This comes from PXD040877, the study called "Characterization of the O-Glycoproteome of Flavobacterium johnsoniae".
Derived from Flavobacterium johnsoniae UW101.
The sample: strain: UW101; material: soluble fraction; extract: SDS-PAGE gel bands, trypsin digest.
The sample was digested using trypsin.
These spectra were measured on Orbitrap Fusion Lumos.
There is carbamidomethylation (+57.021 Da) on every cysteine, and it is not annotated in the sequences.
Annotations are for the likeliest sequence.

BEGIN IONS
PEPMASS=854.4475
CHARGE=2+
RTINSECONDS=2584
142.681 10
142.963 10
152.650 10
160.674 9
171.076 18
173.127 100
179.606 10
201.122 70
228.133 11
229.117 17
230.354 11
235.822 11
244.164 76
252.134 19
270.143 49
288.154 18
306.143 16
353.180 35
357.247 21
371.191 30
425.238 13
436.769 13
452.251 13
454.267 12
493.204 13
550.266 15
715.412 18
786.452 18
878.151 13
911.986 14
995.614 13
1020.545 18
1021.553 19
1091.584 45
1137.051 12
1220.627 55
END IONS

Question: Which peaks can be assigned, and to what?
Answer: a2 173.127, y2 244.164, b2 201.122, y11 1220.627, b3-H2O 270.143, y10 1091.584, b4-H2O 371.191, y3 357.247, y9+i 1021.553, y7 786.452, y9 1020.545, b3 288.154, y6 715.412, int. VE 229.117, int. ASF 306.143, y4-NH3 454.267, int. LN 228.133

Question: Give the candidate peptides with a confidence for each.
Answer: SLSTVEASFAMLNLPK
Assignment confidence: 0.99

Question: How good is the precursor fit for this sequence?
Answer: Theoretical m/z 854.4529; mass error -6.4 ppm.

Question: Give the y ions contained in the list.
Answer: y2, y3, y6, y7, y9, y10 and y11.

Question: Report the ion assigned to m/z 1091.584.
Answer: m/z 1091.584: y10, the last 10 residues (ASFAMLNLPK), charge 1+.